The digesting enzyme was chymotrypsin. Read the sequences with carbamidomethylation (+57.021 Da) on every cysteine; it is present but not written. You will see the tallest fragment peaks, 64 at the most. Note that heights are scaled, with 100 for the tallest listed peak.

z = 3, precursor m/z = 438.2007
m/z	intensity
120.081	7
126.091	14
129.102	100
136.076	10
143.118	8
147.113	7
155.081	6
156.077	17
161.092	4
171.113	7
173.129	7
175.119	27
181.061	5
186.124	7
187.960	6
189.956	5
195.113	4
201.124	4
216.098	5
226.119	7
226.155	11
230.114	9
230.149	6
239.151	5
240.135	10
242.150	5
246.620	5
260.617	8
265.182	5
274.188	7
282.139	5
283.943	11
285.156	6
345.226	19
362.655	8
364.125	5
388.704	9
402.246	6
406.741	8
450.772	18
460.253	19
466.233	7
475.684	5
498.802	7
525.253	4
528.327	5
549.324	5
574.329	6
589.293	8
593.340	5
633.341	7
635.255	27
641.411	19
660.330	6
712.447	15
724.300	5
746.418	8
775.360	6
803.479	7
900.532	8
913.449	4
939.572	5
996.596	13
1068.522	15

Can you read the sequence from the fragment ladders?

A neutral mass of 1311.580 Da follows from the precursor at m/z 438.2007 with charge 3+.

y series read C-terminus first; origin at water plus a proton (19.018):
y1 175.119: +156.101 = R
y2 274.188: +99.069 = V
y3 345.226: +71.038 = A
y4 460.253: +115.027 = D
y5 589.293: +129.040 = E
y6 660.330: +71.037 = A
y7 775.360: +115.030 = D
y9 1068.522: +293.162 = a mass that would fit H + R
Spacing between the final y ion and MH+: 244.07 = a mass that would fit D + E

The steps fix [gap 244.07][gap 293.162]DAEDAVR, where a mass stands for residues that they leave open.

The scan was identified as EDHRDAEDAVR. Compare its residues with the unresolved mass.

ED accounts for the 244.07 gap (calc. 244.070).
HR accounts for the 293.162 gap (calc. 293.160).
Peptide mass: 1311.580 Da (calculated).

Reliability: 99%
Peak labels: {"175.119": "y1", "260.617": "b4-H2O²⁺", "274.188": "y2", "345.226": "y3", "362.655": "b6²⁺", "364.125": "b3-H2O", "460.253": "y4", "466.233": "y8²⁺", "475.684": "b8-H2O²⁺", "589.293": "y5", "635.255": "b5-H2O", "660.330": "y6", "724.300": "b6", "775.360": "y7", "913.449": "y8-H2O", "1068.522": "y9"}